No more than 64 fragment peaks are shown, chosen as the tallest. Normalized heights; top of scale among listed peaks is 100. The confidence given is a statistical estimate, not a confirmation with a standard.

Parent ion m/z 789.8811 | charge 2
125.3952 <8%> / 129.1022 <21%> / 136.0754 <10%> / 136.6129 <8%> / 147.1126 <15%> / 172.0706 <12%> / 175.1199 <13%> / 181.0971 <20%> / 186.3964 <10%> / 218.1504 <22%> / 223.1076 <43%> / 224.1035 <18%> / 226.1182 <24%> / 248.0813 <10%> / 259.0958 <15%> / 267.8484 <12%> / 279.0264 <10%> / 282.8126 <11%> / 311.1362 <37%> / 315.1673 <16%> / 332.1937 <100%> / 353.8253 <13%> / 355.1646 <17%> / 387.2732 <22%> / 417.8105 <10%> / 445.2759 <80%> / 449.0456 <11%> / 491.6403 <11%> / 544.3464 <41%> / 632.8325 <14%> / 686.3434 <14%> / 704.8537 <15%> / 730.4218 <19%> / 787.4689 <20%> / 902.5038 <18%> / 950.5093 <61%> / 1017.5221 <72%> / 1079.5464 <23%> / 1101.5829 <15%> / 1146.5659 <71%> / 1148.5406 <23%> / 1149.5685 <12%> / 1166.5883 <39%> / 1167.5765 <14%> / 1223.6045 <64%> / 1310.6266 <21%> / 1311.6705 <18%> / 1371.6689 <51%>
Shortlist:
#1 NGPSGSEGYWVINAK 99%
PTMs: none | Molecular formula: C70H103N19O23 | Calculated mass: 1577.7474 Da | Intensity explained: 45% | Bond coverage: 12 of 14 | Precursor neutral mass: 1577.748 Da | Order not fixed by the main ion series: N1-G2, G8-Y9
Identified fragments:
147.1126 y(1)
218.1504 y(2)
332.1937 y(3)
445.2759 y(4)
544.3464 y(5)
730.4218 y(6)
950.5093 y(8)
1079.5464 y(9)
1166.5883 y(10)
1223.6045 y(11)
1310.6266 y(12)
172.0706 b(2)
129.1022 y(1)-H2O
315.1673 y(3)-NH3
1149.5685 y(10)-NH3
136.0754 Imm-Y

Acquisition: The study's record names Spodoptera frugiperda and Trichoplusia ni. Experimental condition: strain: High Five; material: cells; extract: tryptic peptides, high pH reversed-phase prefractionated; method: MaxQuant Andromeda peak list, HCD FTMS. Cleavage enzyme: trypsin. Note that fragments of known charge are reported as if singly charged.